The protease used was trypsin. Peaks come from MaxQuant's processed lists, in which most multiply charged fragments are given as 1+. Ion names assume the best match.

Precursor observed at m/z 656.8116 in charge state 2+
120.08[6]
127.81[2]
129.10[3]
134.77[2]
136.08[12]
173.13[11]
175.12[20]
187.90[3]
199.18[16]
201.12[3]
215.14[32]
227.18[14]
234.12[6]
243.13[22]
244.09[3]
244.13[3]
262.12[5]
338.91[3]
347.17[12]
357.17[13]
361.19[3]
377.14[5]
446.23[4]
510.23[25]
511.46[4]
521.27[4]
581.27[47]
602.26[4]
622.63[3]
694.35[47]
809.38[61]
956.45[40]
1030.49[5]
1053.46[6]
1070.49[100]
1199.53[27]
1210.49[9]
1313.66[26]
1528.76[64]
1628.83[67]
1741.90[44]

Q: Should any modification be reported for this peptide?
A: None.

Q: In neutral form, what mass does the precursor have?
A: 1311.609 Da, from (m/z − 1.00728) × 2.

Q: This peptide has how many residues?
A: Residue count: 11.

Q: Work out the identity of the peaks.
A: 120.08 is F immonium | 136.08 is Y immonium | 175.12 is y1 | 215.14 is a2 | 234.12 is int. NF-CO | 243.13 is b2 | 244.09 is int. EN | 262.12 is int. NF | 347.17 is y3 | 357.17 is b3 | 377.14 is int. NFD | 510.23 is y4 | 581.27 is y5 | 694.35 is y6 | 809.38 is y7 | 956.45 is y8 | 1053.46 is y9-NH3 | 1070.49 is y9 | 1199.53 is y10

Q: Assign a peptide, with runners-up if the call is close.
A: IENFDIAYGDR
Reliability: high, 99%